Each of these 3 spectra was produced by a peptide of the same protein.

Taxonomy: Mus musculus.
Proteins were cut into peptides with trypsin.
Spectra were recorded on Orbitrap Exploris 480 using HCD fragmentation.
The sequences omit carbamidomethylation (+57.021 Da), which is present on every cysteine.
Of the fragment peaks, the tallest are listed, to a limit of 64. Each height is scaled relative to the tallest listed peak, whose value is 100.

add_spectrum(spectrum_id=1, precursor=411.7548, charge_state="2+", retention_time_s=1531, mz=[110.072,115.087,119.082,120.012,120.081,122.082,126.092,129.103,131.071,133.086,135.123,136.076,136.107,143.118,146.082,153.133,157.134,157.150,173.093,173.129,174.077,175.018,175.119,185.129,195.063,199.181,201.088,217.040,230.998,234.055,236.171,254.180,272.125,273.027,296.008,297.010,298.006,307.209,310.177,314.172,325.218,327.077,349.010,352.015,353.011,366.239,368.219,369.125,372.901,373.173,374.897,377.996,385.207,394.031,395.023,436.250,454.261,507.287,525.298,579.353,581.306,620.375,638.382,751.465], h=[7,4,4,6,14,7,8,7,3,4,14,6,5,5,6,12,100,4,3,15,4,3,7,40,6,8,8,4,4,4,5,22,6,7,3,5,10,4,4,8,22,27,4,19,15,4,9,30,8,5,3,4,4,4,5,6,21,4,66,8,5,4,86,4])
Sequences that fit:
- ALIAEATK[+6.0201] [very strong]
Identified fragments:
m/z 135.123: y1-H2O+
m/z 136.107: y1-NH3+
m/z 153.133: y1+
m/z 157.134: a2+
m/z 173.093: int AT
m/z 185.129: b2+
m/z 201.088: int AE
m/z 236.171: y2-H2O+
m/z 254.180: y2+
m/z 272.125: int AEA
m/z 307.209: y3-H2O+
m/z 314.172: int IAE
m/z 325.218: y3+
m/z 373.173: int AEAT
m/z 385.207: int IAEA
m/z 436.250: y4-H2O+
m/z 454.261: y4+
m/z 507.287: y5-H2O+
m/z 525.298: y5+
m/z 620.375: y6-H2O+
m/z 638.382: y6+
m/z 751.465: y7+

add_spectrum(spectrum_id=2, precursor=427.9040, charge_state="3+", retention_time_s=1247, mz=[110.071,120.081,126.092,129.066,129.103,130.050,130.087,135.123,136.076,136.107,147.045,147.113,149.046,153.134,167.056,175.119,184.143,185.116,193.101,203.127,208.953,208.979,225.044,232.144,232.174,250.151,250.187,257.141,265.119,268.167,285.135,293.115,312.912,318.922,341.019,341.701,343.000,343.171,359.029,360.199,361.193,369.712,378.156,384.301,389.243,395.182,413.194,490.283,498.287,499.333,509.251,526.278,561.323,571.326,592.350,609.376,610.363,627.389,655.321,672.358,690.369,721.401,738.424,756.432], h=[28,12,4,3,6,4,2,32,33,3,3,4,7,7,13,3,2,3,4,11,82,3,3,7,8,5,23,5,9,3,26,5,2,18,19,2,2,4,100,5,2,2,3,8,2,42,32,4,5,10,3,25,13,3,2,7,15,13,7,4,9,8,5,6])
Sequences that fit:
- HFQLEQDK[+6.0201]PK[+6.0201] [very strong]
Identified fragments:
m/z 110.071: immonium H
m/z 120.081: immonium F
m/z 135.123: y1-H2O+
m/z 136.107: y1-NH3+
m/z 153.134: y1+
m/z 184.143: y3-NH3++
m/z 232.174: y2-H2O+
m/z 250.187: y2+
m/z 257.141: a2+
m/z 285.135: b2+
m/z 369.712: y6-H2O++
m/z 384.301: y3+
m/z 395.182: b3-H2O+
m/z 413.194: b3+
m/z 490.283: y8-H2O++
m/z 498.287: a4+
m/z 499.333: y4+
m/z 509.251: b4-NH3+
m/z 526.278: b4+
m/z 609.376: y5-H2O+
m/z 610.363: y5-NH3+
m/z 627.389: y5+
m/z 655.321: b5+
m/z 738.424: y6-H2O+
m/z 756.432: y6+

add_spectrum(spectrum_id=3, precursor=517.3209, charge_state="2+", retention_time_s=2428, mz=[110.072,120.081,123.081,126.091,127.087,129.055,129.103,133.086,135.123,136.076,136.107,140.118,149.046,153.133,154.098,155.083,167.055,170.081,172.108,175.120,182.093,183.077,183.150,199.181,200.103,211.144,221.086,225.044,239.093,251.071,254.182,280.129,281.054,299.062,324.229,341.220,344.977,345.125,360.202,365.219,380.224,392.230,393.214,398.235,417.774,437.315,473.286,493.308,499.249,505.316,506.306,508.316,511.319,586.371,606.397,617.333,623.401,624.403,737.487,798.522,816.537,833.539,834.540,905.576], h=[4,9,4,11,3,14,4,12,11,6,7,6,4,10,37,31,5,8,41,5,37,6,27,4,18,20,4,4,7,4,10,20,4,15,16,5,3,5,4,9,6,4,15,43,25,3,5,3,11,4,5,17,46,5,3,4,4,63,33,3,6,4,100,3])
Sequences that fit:
- QAPLLIGSTK[+6.0201] [very strong]
Identified fragments:
m/z 135.123: y1-H2O+
m/z 136.107: y1-NH3+
m/z 153.133: y1+
m/z 172.108: a2+
m/z 182.093: b2-H2O+
m/z 183.077: b2-NH3+
m/z 183.150: int PL-CO
m/z 200.103: b2+
m/z 211.144: int PL
m/z 254.182: y2+
m/z 280.129: b3-NH3+
m/z 324.229: int PLL
m/z 380.224: y4-H2O+
m/z 392.230: b4-H2O+
m/z 393.214: b4-NH3+
m/z 398.235: y4+
m/z 417.774: y8++
m/z 437.315: int PLLI
m/z 493.308: y5-H2O+
m/z 505.316: b5-H2O+
m/z 508.316: prec-H2O++
m/z 511.319: y5+
m/z 606.397: y6-H2O+
m/z 624.403: y6+
m/z 737.487: y7+
m/z 816.537: y8-H2O+
m/z 834.540: y8+
m/z 905.576: y9+

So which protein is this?
Fatty acid synthase (Fasn, P19096).